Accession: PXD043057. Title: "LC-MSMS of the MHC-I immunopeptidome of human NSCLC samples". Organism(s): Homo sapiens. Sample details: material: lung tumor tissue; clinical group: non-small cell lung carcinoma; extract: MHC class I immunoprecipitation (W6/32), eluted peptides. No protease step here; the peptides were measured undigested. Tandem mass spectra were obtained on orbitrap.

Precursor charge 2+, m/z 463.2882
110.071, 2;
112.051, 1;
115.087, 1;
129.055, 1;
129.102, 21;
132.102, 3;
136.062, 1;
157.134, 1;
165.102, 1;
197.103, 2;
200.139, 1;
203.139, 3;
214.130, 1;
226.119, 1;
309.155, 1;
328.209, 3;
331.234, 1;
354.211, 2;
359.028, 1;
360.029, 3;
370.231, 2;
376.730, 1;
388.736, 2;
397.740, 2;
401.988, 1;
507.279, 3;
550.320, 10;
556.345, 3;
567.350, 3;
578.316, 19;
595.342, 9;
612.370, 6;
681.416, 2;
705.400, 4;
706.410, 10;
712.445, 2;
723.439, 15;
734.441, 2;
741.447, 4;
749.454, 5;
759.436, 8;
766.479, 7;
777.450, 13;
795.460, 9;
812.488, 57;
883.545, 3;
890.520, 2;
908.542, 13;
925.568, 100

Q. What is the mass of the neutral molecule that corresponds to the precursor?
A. That works out to 924.562 Da: (m/z − 1.00728) × 2.

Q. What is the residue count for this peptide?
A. Residue count: 9.

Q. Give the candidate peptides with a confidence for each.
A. GRRPGAKAL (99%)

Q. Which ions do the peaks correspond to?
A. 132.10 y1, 197.10 b2-NH3, 203.14 y2, 214.13 b2, 226.12 int(PGA), 331.23 y3, 354.21 int(PGAK), 370.23 b3, 388.74 b8-H2O(2+), 397.74 b8(2+), 507.28 b5-NH3, 556.35 y6, 567.35 a6, 578.32 b6-NH3, 595.34 b6, 706.41 b7-NH3, 712.45 y7, 723.44 b7, 777.45 b8-NH3, 925.57 parent

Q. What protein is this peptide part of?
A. Matrix-remodeling-associated protein 5 (MXRA5, Q9NR99), residues 680 to 688.

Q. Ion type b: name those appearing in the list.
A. b2, b3, b6, b7 and b8.